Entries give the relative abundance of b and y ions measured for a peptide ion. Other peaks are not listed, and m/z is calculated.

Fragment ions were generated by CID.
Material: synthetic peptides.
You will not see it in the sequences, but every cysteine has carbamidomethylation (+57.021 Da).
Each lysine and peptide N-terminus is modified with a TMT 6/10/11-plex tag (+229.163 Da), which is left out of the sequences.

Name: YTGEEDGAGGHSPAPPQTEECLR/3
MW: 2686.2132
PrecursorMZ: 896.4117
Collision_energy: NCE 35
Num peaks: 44
393.234 3 b1
448.234 6 y3
468.216 1 y7++
494.281 3 b2
516.743 7 y8++
551.303 1 b3
565.269 39 y9++
577.276 9 y4
652.291 46 b11++
680.345 12 b4
692.830 17 y12++
695.807 95 b12++
706.319 4 y5
744.334 12 b13++
779.852 52 b14++
789.870 5 y14++
807.367 10 y6
809.388 24 b5
818.381 8 y15++
828.379 3 b15++
853.899 4 y16++
876.905 4 b16++
882.410 36 y17++
924.415 59 b6
935.425 3 y7
940.934 7 b17++
981.436 4 b7
991.458 2 b18++
1004.445 6 y19++
1032.478 15 y8
1052.473 13 b8
1097.477 2 y21++
1109.495 8 b9
1120.501 5 b20++
1129.531 84 y9
1166.516 30 b10
1200.568 11 y10
1257.058 12 b22++
1297.620 100 y11
1303.575 11 b11
1384.653 29 y12
1390.607 8 b12
1558.697 10 b14
1635.754 2 y15

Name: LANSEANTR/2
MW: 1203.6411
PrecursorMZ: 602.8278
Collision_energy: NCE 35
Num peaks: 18
175.119 13 y1
231.127 7 y4++
276.167 11 y2
343.254 37 b1
390.210 2 y3
414.291 26 b2
431.704 10 y8++
461.247 96 y4
528.334 25 b3
590.289 14 y5
615.366 13 b4
677.321 9 y6
744.409 100 b5
791.364 33 y7
815.446 34 b6
862.401 81 y8
929.489 21 b7
1030.537 40 b8

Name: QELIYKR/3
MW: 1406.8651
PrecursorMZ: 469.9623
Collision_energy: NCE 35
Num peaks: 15
175.119 22 y1
266.692 3 y2++
348.224 10 y3++
358.229 14 b1
404.766 10 y4++
461.308 100 y5++
487.271 79 b2
525.829 22 y6++
532.377 5 y2
600.355 51 b3
617.384 94 b6++
695.440 3 y3
713.440 22 b4
808.524 2 y4
876.503 5 b5

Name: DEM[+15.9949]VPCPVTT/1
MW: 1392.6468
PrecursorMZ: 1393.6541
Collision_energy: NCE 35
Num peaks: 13
417.234 3 y4
474.240 27 b2
621.275 36 b3
674.318 28 y6
720.344 100 b4
773.386 5 y7
817.396 4 b5
920.422 2 y8
977.427 41 b6
1049.464 10 y9
1074.480 3 b7
1173.548 87 b8
1274.596 42 b9

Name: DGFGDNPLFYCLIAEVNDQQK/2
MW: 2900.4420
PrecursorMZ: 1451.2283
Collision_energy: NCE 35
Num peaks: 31
504.334 3 y2
549.287 5 b3
606.308 6 b4
632.393 42 y3
721.335 100 b5
747.420 7 y4
835.378 50 b6
861.463 29 y5
928.974 1 y13++
932.431 16 b7
960.531 28 y6
1034.043 4 y15++
1045.515 35 b8
1089.574 28 y7
1091.064 9 y16++
1148.578 3 y17++
1160.611 84 y8
1192.584 51 b9
1273.695 30 y9
1279.133 2 y20++
1355.647 34 b10
1386.779 29 y10
1515.678 17 b11
1546.810 38 y11
1628.762 23 b12
1709.873 50 y12
1741.846 35 b13
1812.883 14 b14
1856.941 27 y13
1941.925 16 b15
1970.026 4 y14

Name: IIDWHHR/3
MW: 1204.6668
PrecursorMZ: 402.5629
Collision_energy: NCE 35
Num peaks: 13
175.119 9 y1
225.122 7 y3++
312.178 19 y2
318.162 100 y4++
343.254 3 b1
375.675 1 y5++
447.755 3 b5++
449.237 10 y3
456.338 2 b2
516.285 8 b6++
571.365 68 b3
757.445 3 b4
894.503 2 b5

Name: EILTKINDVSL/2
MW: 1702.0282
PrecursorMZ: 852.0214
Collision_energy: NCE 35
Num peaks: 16
359.213 4 b1
472.297 4 b2
522.347 6 b5++
578.889 6 b6++
585.381 3 b3
635.910 7 b7++
686.429 2 b4
693.424 100 b8++
742.958 20 b9++
786.474 22 b10++
1017.614 2 y7
1043.687 2 b5
1118.662 4 y8
1156.771 2 b6
1231.746 4 y9
1344.830 3 y10

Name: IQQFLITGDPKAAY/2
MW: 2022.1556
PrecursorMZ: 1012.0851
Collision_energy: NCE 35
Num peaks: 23
343.254 2 b1
471.313 3 b2
526.285 4 y8++
599.371 6 b3
681.413 1 y4
746.440 12 b4
778.466 100 y5
850.511 8 b11++
859.524 18 b5
886.030 10 b12++
893.493 2 y6
921.548 13 b13++
950.514 6 y7
972.608 20 b6
1051.562 11 y8
1073.656 9 b7
1130.677 2 b8
1164.646 7 y9
1245.704 85 b9
1277.730 5 y10
1424.799 3 y11
1552.857 2 y12
1680.916 2 y13

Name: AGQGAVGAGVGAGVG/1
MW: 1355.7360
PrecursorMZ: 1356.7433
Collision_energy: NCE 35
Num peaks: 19
486.287 16 b3
543.309 23 b4
587.315 2 y8
614.346 56 b5
644.336 2 y9
713.414 80 b6
743.405 1 y10
770.436 49 b7
814.442 1 y11
841.473 65 b8
871.463 2 y12
898.494 72 b9
997.563 92 b10
999.522 2 y13
1054.584 48 b11
1056.543 6 y14
1125.621 71 b12
1182.643 56 b13
1281.711 100 b14

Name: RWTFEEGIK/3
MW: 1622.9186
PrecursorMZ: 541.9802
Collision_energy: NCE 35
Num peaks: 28
188.642 2 y1++
193.639 3 b1++
245.184 2 y2++
273.694 1 y3++
286.679 2 b2++
337.203 6 b3++
338.216 1 y4++
376.276 100 y1
386.271 6 b1
410.737 17 b4++
475.258 77 b5++
476.271 52 y6++
489.360 27 y2
546.381 30 y3
568.290 28 b7++
572.351 2 b2
624.832 22 b8++
673.398 3 b3
675.424 51 y4
804.466 20 y5
820.467 5 b4
949.509 9 b5
951.535 6 y6
1052.583 3 y7
1078.552 5 b6
1135.573 6 b7
1238.662 2 y8
1248.657 3 b8